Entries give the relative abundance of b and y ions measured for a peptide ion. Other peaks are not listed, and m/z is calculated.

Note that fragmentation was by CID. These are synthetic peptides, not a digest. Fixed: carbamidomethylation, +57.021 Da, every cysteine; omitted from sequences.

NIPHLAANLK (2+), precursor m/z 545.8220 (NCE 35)
228.134	30	b(2)
383.732	40	y(7)++
432.259	999	y(8)++
445.277	10	y(4)
488.801	20	y(9)++
516.314	50	y(5)
629.398	60	y(6)
717.404	10	b(7)
766.457	20	y(7)
863.510	390	y(8)

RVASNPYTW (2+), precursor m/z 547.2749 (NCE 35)
205.097	405	y(1)
306.145	540	y(2)
394.706	54	b(7)++
414.246	27	b(4)
445.230	540	b(8)++
528.289	405	b(5)
566.261	297	y(4)
680.304	54	y(5)
788.405	702	b(7)
889.453	999	b(8)

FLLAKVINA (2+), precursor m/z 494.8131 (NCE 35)
204.098	60	y(2)
261.160	450	b(2)
317.182	10	y(3)
364.737	50	y(7)++
374.244	130	b(3)
416.250	20	y(4)
445.281	70	b(4)
450.289	190	b(8)++
544.345	100	y(5)
573.376	10	b(5)
615.382	280	y(6)
672.444	20	b(6)
728.466	999	y(7)
785.528	160	b(7)
841.551	10	y(8)

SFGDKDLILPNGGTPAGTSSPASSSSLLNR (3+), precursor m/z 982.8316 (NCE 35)
402.246	40	y(3)
515.330	20	y(4)
516.278	60	y(10)++
535.251	20	b(5)
602.362	40	y(5)
603.310	20	y(12)++
650.278	30	b(6)
682.344	30	y(14)++
689.394	70	y(6)
708.362	40	b(14)++
717.863	20	y(15)++
756.888	50	b(15)++
763.362	90	b(7)
766.389	569	y(16)++
776.426	90	y(7)
792.407	20	b(16)++
816.913	80	y(17)++
820.918	20	b(17)++
845.424	30	y(18)++
863.458	120	y(8)
871.441	20	b(18)++
873.935	50	y(19)++
876.446	599	b(8)
914.957	20	b(19)++
930.956	20	y(20)++
934.495	30	y(9)
958.473	80	b(20)++
989.530	360	b(9)
1031.548	529	y(10)
1036.024	999	y(22)++
1042.518	20	b(22)++
1086.034	10	b(23)++
1086.583	30	b(10)
1092.566	30	y(23)++
1118.580	200	y(11)
1129.550	20	b(24)++
1149.108	10	y(24)++
1200.626	40	b(11)
1205.612	180	y(12)
1206.622	100	y(25)++
1257.647	20	b(12)
1270.669	30	y(26)++
1306.660	60	y(13)
1314.669	30	b(13)
1329.667	30	b(28)++
1356.694	20	y(28)++
1363.681	160	y(14)
1386.688	20	b(29)++
1415.717	200	b(14)
1434.718	30	y(15)
1531.771	270	y(16)
1583.806	20	b(16)
1915.940	10	b(20)

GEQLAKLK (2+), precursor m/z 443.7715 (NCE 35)
147.113	270	y(1)
187.071	312	b(2)
230.168	10	y(4)++
260.197	312	y(2)
286.710	125	y(5)++
314.177	31	b(6)++
315.130	406	b(3)
350.739	250	y(6)++
370.719	114	b(7)++
388.292	354	y(3)
415.261	687	y(7)++
428.214	489	b(4)
459.329	780	y(4)
499.251	260	b(5)
572.413	999	y(5)
627.346	166	b(6)
700.472	177	y(6)
740.430	562	b(7)

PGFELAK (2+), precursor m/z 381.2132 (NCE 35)
147.113	180	y(1)
155.081	160	b(2)
218.150	80	y(2)
302.150	80	b(3)
304.176	20	y(5)++
331.234	230	y(3)
332.687	30	y(6)++
431.193	240	b(4)
460.277	100	y(4)
544.277	130	b(5)
607.345	460	y(5)
615.314	180	b(6)
664.366	999	y(6)

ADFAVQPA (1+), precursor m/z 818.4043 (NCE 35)
315.166	60	y(3)
334.140	30	b(3)
405.177	80	b(4)
414.235	20	y(4)
485.272	10	y(5)
504.245	290	b(5)
632.340	999	y(6)
729.357	30	b(7)

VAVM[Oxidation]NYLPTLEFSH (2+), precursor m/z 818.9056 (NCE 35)
390.177	60	y(3)
417.217	40	b(4)
519.220	70	y(4)
531.260	30	b(5)
610.801	10	y(10)++
632.304	40	y(5)
684.319	110	y(11)++
694.323	130	b(6)
733.352	160	y(6)
733.853	130	y(12)++
769.371	40	y(13)++
807.407	150	b(7)
830.404	999	y(7)
943.488	599	y(8)
1005.507	20	b(9)
1106.552	140	y(9)
1118.591	50	b(10)
1220.595	160	y(10)
1247.634	40	b(11)
1367.630	70	y(11)
1394.702	10	b(12)
1481.734	40	b(13)

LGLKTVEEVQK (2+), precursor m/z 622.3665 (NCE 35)
257.173	40	b(5)++
275.171	60	y(2)
284.197	20	b(3)
374.240	130	y(3)
412.292	80	b(4)
435.750	30	b(8)++
480.772	220	y(8)++
485.284	60	b(9)++
503.282	220	y(4)
513.340	140	b(5)
537.314	140	y(9)++
549.314	40	b(10)++
565.824	250	y(10)++
612.408	290	b(6)
632.325	140	y(5)
731.393	310	y(6)
741.451	220	b(7)
832.441	999	y(7)
870.493	240	b(8)
960.536	160	y(8)
969.562	260	b(9)
1073.620	10	y(9)
1097.620	220	b(10)
1130.642	10	y(10)

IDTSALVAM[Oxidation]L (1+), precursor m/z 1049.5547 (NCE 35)
330.166	20	b(3)
350.174	40	y(3)
449.243	120	y(4)
488.235	110	b(5)
562.327	170	y(5)
601.319	170	b(6)
633.364	80	y(6)
700.388	869	b(7)
720.396	50	y(7)
771.425	539	b(8)
821.444	100	y(8)
918.460	999	b(9)
936.471	40	y(9)